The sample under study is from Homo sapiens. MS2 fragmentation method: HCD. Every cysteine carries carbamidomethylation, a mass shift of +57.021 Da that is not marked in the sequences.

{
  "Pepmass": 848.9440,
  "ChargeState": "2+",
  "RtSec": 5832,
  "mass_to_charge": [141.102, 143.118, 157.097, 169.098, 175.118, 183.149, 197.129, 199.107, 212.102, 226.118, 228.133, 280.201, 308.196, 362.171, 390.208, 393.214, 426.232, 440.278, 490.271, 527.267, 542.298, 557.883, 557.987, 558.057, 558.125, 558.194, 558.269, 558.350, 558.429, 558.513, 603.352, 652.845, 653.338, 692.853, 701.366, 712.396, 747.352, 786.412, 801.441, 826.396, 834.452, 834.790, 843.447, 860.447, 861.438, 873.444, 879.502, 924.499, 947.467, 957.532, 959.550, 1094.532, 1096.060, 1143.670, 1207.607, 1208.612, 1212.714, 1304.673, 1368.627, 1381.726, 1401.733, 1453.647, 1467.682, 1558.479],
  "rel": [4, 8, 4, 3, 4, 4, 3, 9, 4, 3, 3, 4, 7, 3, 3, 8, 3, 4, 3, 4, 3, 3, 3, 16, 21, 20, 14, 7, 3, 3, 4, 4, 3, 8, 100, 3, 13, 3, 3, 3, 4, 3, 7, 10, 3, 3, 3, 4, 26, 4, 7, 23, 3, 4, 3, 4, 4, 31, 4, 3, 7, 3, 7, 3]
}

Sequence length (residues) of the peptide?
A total of 15 residues.

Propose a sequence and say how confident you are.
(-17.03)-QALPPLFSLGYHQSR, 99%

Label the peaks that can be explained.
175.12 -> y1, 308.20 -> int(LPP), 390.21 -> y3, 393.21 -> b4, 490.27 -> b5, 527.27 -> y4, 542.30 -> int(PPLFS), 603.35 -> b6, 652.85 -> y11^2, 692.85 -> y12-NH3^2, 701.37 -> y12^2, 747.35 -> y6, 860.45 -> y7, 947.47 -> y8, 1094.53 -> y9, 1207.61 -> y10, 1304.67 -> y11, 1401.73 -> y12

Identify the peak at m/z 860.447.
The annotation at m/z 860.447 is y7, which stands for the last 7 residues (LGYHQSR), charge 1+.

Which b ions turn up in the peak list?
b4, b5 and b6.

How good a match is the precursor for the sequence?
Calc. m/z 848.9439, error +0.1 ppm.